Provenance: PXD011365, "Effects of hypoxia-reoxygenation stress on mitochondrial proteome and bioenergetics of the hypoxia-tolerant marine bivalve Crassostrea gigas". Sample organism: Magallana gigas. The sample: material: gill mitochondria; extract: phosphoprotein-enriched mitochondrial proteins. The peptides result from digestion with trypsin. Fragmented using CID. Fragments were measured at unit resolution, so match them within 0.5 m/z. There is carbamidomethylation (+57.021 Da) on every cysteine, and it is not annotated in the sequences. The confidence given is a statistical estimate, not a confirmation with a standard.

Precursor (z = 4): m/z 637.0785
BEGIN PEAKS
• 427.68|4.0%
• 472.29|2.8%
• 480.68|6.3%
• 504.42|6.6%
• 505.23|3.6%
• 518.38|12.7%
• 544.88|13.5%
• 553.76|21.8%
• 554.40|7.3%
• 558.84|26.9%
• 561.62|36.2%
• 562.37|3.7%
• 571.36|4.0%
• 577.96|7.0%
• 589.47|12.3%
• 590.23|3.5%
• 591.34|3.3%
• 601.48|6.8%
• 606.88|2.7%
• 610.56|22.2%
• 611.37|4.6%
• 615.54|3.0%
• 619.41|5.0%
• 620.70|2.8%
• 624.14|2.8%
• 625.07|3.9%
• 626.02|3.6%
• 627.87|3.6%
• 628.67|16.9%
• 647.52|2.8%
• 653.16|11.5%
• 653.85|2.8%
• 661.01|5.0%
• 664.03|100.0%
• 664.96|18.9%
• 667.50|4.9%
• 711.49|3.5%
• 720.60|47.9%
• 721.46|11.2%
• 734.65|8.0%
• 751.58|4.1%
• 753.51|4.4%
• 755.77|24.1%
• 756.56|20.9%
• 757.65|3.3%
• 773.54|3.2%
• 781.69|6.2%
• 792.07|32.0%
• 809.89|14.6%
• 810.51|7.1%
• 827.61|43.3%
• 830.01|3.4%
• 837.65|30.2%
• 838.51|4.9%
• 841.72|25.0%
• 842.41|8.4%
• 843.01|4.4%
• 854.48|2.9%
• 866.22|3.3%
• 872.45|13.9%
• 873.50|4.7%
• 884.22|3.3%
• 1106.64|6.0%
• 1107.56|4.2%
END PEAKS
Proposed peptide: FQTIVPSVYAIGDCIQGPMLAHK
Confidence: 90%
Modifications: only the fixed ones
Theoretical neutral mass: 2544.2869 Da
Precursor error: -0.8 ppm
Bonds covered: 7 of 22
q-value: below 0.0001
Measured neutral mass: 2544.285 Da
Residues the ladder does not order: F1-V5, P6-S7, G12-Q16, G17-K23
Fragment ions: 472.29 [b4-H2O] | 518.38 [b9^2+] | 553.76 [b10^2+] | 558.84 [y15^3+] | 571.36 [b5-H2O] | 589.47 [b5] | 610.56 [b11^2+] | 653.16 [y18^3+] | 664.03 [y12^2+] | 720.60 [y13^2+] | 753.51 [y7] | 755.77 [y14^2+] | 773.54 [b7] | 837.65 [y15^2+] | 854.48 [b8-H2O] | 872.45 [b8] | 873.50 [b8 M+1] | 1106.64 [b10] | 1107.56 [b10 M+1]